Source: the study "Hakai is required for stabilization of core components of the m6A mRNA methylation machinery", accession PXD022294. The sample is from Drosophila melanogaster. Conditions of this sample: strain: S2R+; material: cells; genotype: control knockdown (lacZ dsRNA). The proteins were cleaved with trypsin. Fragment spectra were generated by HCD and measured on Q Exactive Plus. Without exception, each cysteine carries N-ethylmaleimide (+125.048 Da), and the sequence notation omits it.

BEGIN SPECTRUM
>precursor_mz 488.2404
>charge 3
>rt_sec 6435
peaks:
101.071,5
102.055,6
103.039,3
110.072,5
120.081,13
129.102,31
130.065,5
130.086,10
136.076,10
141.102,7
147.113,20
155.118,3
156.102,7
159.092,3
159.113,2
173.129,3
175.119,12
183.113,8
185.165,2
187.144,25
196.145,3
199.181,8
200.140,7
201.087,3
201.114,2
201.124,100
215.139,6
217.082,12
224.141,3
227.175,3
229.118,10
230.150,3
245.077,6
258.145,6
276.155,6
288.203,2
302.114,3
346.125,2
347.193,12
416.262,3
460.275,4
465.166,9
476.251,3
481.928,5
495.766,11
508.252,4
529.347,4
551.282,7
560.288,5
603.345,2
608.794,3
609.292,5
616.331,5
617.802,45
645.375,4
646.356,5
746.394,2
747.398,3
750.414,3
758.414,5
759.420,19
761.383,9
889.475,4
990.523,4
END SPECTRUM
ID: DIDETKDWIAEK
Reliability: high
Mods: none; Monoisotopic mass: 1461.6987 Da; Mass error: +0.4 ppm; Share of listed intensity explained: 61%; Backbone bonds with an ion: 10 of 11; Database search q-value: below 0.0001; From protein: Spectrin alpha chain (alpha-Spec, P13395); Protein positions: 1189-1200; Precursor neutral mass: 1461.699 Da; Order not fixed by the main ion series: D1-I2
Peak annotations:
- a2, 201.124
- y10^2, 617.802
- y1-18, 129.102
- y1, 147.113
- int. DE-28, 217.082
- y3, 347.193
- y8^2, 495.766
- y1-17, 130.086
- b2, 229.118
- y6, 761.383
- y9-18^2, 551.282
- int. DE, 245.077
- y2-18, 258.145
- imm E, 102.055
- y2, 276.155
- y9^2, 560.288
- y5, 646.356
- y10-17^2, 609.292
- y7, 889.475
- y8, 990.523
- y4, 460.275
- imm W, 159.092
- y10-18^2, 608.794
- int. DW, 302.114
- int. TK, 230.150
- int. AE, 201.087
- int. DET, 346.125